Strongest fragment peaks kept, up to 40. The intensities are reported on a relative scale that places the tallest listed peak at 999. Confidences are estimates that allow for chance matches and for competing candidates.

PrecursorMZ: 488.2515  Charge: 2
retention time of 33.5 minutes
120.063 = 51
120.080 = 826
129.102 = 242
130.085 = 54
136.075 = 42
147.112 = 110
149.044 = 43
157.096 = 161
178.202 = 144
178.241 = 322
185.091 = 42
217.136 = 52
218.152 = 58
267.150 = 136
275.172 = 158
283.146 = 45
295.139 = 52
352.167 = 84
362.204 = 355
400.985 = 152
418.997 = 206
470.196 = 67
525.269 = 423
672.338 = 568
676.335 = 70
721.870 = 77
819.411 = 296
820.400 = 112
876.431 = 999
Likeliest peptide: VGFFYSGAK
Match confidence: confident, 99%
Alternative assignments: none in contention
Modified residues: none | Elemental formula: C48H66N10O12 | Theoretical neutral mass: 974.4862 Da | Share of listed intensity explained: 74% | Backbone bonds with an ion: 8 of 8 | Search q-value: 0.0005 | From protein: Uncharacterized protein (I4F81_000445, A0ACC3BJA7) | Protein positions: 124-132 | Neutral mass: 974.488 Da
Fragment matches:
120.063 = 51 = n/a
120.080 = 826 = imm(F)
129.102 = 242 = a2
130.085 = 54 = y1-NH3
136.075 = 42 = imm(Y)
147.112 = 110 = y1
149.044 = 43 = n/a
157.096 = 161 = b2
178.202 = 144 = n/a
178.241 = 322 = n/a
185.091 = 42 = n/a
217.136 = 52 = n/a
218.152 = 58 = y2
267.150 = 136 = n/a
275.172 = 158 = y3
283.146 = 45 = n/a
295.139 = 52 = n/a
352.167 = 84 = int. GFF
362.204 = 355 = y4
400.985 = 152 = n/a
418.997 = 206 = n/a
470.196 = 67 = n/a
525.269 = 423 = y5
672.338 = 568 = y6
676.335 = 70 = n/a
721.870 = 77 = n/a
819.411 = 296 = y7
820.400 = 112 = n/a
876.431 = 999 = y8

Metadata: The sample was prepared from Pyropia haitanensis. Conditions of this sample: material: thalli; treatment: desiccation to 5% relative water content. Digestion protease: trypsin. Mass spectrometer Orbitrap Fusion Lumos, fragmentation HCD.